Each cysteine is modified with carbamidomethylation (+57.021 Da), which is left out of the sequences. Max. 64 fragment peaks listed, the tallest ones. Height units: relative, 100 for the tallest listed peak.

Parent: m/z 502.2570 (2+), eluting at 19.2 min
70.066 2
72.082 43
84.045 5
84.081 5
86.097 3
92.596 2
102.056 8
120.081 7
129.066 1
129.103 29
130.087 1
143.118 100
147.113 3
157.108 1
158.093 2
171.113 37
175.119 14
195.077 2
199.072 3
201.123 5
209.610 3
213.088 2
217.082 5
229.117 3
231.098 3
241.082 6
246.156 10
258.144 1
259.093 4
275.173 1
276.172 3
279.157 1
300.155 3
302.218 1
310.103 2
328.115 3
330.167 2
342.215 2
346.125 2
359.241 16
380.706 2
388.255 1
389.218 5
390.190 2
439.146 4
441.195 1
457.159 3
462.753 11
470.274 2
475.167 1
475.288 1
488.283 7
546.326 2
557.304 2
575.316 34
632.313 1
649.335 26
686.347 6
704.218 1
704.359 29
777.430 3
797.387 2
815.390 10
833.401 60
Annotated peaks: 175.119 (y1 +R), 246.156 (y2 +A), 359.241 (y3 +L), 488.283 (y4 +E), 575.316 (y5 +S), 704.359 (y6 +E), 833.401 (y7 +E), 171.113 (b2 +AV), 300.155 (b3 +E), 157.108 (y1-18), 158.093 (y1-17), 342.215 (y3-17), 470.274 (y4-18), 557.304 (y5-18), 279.157 (y5-18(2+)), 686.347 (y6-18), 815.390 (y7-18), 143.118 (a2), 199.072 (ES-18 internal), 201.123 (VE-28 internal), 217.082 (ES internal), 229.117 (VE internal), 231.098 (EE-28 internal), 241.082 (EE-18 internal), 259.093 (EE internal), 328.115 (EES-18 internal), 330.167 (SEL internal), 346.125 (EES internal), 475.167 (EESE internal), 72.082 (imm V), 84.045 (imm E-18), 86.097 (imm L/I), 102.056 (imm E)
Call: AVEESELAR
ID confidence: near certain
Other possibilities: none found
Chemical formula: C41H70N12O17
Calculated mass: 1002.4982 Da
Error: +1.3 ppm
Explained intensity: 77%
Backbone bonds with an ion: 7 of 8
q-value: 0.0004
Neutral mass: 1002.499 Da
Order taken from the database: A1-V2

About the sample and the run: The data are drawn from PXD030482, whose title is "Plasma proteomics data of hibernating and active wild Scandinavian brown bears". Species sampled: Ursus arctos arctos. Sample details: material: blood plasma (EDTA); extract: 50K MWCO filter permeate. The protein sample was treated with trypsin for digestion. Fragment spectra were generated by HCD and measured on Q Exactive HF.